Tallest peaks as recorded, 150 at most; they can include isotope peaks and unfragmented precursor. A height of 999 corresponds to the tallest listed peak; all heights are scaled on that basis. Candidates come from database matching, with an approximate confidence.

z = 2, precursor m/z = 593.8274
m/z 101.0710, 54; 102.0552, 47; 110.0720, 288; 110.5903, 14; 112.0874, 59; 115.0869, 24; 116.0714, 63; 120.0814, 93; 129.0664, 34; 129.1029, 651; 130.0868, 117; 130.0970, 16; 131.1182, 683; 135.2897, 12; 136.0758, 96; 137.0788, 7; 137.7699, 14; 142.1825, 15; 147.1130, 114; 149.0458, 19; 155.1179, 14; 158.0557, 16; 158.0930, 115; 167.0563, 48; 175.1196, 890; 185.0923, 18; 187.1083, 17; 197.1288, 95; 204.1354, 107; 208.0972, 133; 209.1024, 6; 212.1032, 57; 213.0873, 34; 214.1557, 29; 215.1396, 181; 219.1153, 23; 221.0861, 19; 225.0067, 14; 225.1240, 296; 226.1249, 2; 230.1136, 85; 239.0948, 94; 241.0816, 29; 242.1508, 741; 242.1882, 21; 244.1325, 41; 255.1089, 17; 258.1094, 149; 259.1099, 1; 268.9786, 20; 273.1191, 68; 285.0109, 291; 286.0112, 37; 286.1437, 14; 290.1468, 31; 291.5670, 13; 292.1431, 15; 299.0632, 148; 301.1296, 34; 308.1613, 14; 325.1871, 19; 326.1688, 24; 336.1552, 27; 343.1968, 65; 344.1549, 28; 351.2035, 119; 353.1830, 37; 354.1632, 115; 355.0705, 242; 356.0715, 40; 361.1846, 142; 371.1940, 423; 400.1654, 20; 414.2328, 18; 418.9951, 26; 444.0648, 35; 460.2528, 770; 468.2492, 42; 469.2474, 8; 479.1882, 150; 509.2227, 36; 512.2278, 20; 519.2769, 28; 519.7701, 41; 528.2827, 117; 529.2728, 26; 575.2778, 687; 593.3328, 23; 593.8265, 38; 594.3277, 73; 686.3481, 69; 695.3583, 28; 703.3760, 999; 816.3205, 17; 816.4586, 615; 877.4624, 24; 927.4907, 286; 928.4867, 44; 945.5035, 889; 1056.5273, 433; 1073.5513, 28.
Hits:
#1 LQEIKDVADR | 0.99
Mods: none
Molecular formula: C50H87N15O18
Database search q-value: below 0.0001
From protein: ABC transporter domain-containing protein (HMPREF9195_00119, A0AA87NUA9)
Location: 192-201
Observed mass: 1185.640 Da
Stretches of unproven order: L1-Q2
Fragment assignments: 101.07 imm(Q) | 102.06 imm(E) | 112.09 imm(R-17) | 158.09 y1-17 | 175.12 y1 | 214.16 a2 | 225.12 b2-17 | 226.12 b2-17 M+1 | 230.11 int(QE-28) | 242.15 b2 | 242.19 int(IK) | 244.13 int(KD) | 258.11 int(QE) | 259.11 int(QE) M+1 | 273.12 y2-17 | 290.15 y2 | 343.20 a3 | 344.15 y3-17 | 353.18 b3-18 | 354.16 b3-17 | 361.18 y3 | 371.19 b3 | 414.23 int(KDVA) | 460.25 y4 | 528.28 y9-18^2 | 575.28 y5 | 593.83 precursor^2 | 686.35 y6-17 | 703.38 y6 | 816.46 y7 | 927.49 y8-18 | 928.49 y8-18 M+1 | 945.50 y8 | 1056.53 y9-17

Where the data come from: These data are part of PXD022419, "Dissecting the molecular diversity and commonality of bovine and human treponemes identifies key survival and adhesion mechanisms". Recorded for this sample: material: cell pellet. enzyme=trypsin. Spectrometer: Q Exactive.